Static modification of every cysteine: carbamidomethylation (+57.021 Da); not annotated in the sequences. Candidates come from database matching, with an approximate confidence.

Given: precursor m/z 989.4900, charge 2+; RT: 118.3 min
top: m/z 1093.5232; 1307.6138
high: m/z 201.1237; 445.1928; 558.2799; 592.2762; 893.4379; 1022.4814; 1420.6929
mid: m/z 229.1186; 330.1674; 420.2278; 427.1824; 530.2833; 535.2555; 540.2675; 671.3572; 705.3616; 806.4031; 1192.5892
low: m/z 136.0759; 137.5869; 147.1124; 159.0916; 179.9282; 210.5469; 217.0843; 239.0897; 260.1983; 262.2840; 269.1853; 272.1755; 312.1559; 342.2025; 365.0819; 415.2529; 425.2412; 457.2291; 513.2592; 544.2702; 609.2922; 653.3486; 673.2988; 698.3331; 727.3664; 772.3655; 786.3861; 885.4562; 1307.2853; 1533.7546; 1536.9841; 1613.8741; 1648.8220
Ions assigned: y1 147.1124, y2 260.1983, y3 420.2278, y4 535.2555, y5 592.2762, y6 705.3616, y7 806.4031, y8 893.4379, y9 1022.4814, y10 1093.5232, y11 1192.5892, y12 1307.6138, y13 1420.6929, y15 1648.8220, b2 229.1186, b3 330.1674, b4 445.1928, b5 558.2799, b6 671.3572, b7 786.3861, b8 885.4562, b3-H2O 312.1559, b4-H2O 427.1824, b5-H2O 540.2675, b6-H2O 653.3486, a2 201.1237, a5 530.2833, internal DLL 342.2025, internal DLLD 457.2291
Match: DITDLLDVAESTLGDCIK
ID confidence: very high
Modified residues: only the fixed ones
Chemical formula: C83H140N20O33S
Monoisotopic mass: 1976.9612 Da
Precursor mass error: +2.1 ppm
Share of listed intensity explained: 89%
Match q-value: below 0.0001
Protein: IMP-specific 5'-nucleotidase 1 (SMACR_05391, A0A8S8ZNF0)
Protein positions: 269-286
Organism: Sordaria macrospora
Neutral mass: 1976.965 Da
Residues whose order the peaks leave open: D1-I2

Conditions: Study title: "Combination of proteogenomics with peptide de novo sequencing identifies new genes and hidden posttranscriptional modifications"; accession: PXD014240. The analysed material came from Sordaria macrospora. Sample details: strain: R19027 (wild type); genotype: wild type; genome: PRJNA391581; material: mycelium; time: 7 days; medium: BMM liquid medium; method: trypsin digestion, pH 8. enzyme=trypsin.